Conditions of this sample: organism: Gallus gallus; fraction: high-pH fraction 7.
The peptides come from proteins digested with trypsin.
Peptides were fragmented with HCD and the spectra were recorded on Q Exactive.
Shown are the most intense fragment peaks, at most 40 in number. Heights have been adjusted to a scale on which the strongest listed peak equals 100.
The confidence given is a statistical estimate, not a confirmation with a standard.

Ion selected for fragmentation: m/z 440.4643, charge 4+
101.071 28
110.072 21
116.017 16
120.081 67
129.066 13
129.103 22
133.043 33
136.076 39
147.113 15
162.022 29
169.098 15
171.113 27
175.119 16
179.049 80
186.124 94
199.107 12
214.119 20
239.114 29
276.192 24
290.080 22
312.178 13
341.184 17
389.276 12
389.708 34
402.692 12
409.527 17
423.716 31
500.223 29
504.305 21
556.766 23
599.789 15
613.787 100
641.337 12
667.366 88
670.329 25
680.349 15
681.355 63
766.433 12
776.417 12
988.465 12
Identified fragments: 179.05 -> y1 +C(+57.02), 239.11 -> b2 +TH, 500.22 -> b9^2+, 556.77 -> b10^2+ +L, 613.79 -> b11^2+ +N, 409.53 -> b11^3+, 670.33 -> b12^2+ +L, 290.08 -> y2-NH3, 101.07 -> immonium Q, 110.07 -> immonium H, 133.04 -> immonium C(cam)
Sequences that fit:
1. THGSDHLHNLNLLQC(+57.02) - good, 90%
Modified residues: carbamidomethylation on C15
Molecular formula: C73H115N25O24S
Monoisotopic mass: 1757.8268 Da